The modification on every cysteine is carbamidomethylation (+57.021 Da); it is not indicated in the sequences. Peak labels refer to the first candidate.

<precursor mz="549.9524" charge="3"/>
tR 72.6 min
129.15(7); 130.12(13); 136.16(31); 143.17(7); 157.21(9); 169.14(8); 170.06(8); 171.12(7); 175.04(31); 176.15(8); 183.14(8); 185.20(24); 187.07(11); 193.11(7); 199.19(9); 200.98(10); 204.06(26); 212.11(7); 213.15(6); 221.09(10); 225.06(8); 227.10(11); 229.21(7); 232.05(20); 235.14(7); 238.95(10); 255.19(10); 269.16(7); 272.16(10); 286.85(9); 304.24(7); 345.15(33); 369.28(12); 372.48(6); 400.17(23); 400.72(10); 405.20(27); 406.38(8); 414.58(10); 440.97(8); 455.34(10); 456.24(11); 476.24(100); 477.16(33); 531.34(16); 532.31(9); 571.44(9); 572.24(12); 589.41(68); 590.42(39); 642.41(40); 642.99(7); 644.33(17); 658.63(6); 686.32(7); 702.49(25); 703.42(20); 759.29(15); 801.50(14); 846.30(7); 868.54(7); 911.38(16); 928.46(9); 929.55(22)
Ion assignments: 136.16 immonium Y; 175.04 y1; 235.14 a2; 304.24 y2; 400.17 b3; 405.20 y3; 406.38 y3 M+1; 476.24 y4; 477.16 y4 M+1; 531.34 b4; 589.41 y5; 644.33 b5; 702.49 y6; 928.46 b8-H2O
Candidates:
- YVHMLNSTLIATER	0.99
Formula: C72H118N20O22S
Theoretical neutral mass: 1646.8450 Da
Precursor error: -5.9 ppm
Cleavages seen: 9 of 13
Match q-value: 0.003
Species: Prymnesium parvum
Precursor neutral mass: 1646.835 Da

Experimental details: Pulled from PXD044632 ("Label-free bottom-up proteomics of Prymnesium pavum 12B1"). Sample origin: Prymnesium parvum. The peptides come from proteins digested with trypsin. Fragmentation was carried out by HCD, with Orbitrap Fusion as the instrument. MS2 resolution: low (0.5 m/z tolerance).